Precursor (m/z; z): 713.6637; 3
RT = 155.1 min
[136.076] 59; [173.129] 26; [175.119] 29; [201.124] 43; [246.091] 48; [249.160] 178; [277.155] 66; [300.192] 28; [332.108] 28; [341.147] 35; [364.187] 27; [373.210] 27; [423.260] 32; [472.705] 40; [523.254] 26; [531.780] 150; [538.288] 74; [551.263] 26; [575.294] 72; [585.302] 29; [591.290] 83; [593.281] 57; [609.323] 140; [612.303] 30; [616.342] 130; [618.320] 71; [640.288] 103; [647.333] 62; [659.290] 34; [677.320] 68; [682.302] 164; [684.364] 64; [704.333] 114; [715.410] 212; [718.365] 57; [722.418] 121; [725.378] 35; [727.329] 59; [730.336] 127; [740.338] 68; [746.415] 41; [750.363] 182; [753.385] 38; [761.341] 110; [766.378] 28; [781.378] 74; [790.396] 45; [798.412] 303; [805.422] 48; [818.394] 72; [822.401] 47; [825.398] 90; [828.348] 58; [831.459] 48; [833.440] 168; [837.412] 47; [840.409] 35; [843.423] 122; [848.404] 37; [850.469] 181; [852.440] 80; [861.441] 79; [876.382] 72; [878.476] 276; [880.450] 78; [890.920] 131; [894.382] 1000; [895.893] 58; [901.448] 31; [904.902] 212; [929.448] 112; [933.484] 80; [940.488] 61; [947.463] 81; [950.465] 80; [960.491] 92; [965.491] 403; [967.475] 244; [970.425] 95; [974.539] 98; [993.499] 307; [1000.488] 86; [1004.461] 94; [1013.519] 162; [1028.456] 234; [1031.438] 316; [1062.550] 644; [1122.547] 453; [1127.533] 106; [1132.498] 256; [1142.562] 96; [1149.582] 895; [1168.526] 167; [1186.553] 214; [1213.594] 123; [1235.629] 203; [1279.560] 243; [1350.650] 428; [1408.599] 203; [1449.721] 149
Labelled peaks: y9 (1122.55), y11 (1350.65), y8 (993.50), y7 (878.48), y6 (715.41), y10 (1235.63), y12 (1449.72), y10-18^2+ (609.32), y15^2+ (890.92), y5 (616.34), y16^2+ (947.46), y7-17 (861.44), y13-17^2+ (781.38), y10^2+ (618.32), Y immonium (136.08), b2 (246.09), y12^2+ (725.38), internal SDE (332.11), y3 (373.21)
Likeliest peptide: MNLSDEVDLEDYVSRPEK, probable, 90%
Modified residues: none; Formula: C90H143N23O35S; Share of listed intensity explained: 22%; Bonds covered: 11 of 17; Observed mass: 2137.969 Da; Residues whose order the peaks leave open: M1-N2, S4-E6, S14-R15, P16-K18

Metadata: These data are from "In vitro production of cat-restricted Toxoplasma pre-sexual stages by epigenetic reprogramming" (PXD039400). Species in the dataset: Homo sapiens and Toxoplasma gondii RH. Proteins were proteolysed with trypsin. Spectra from Q Exactive HF.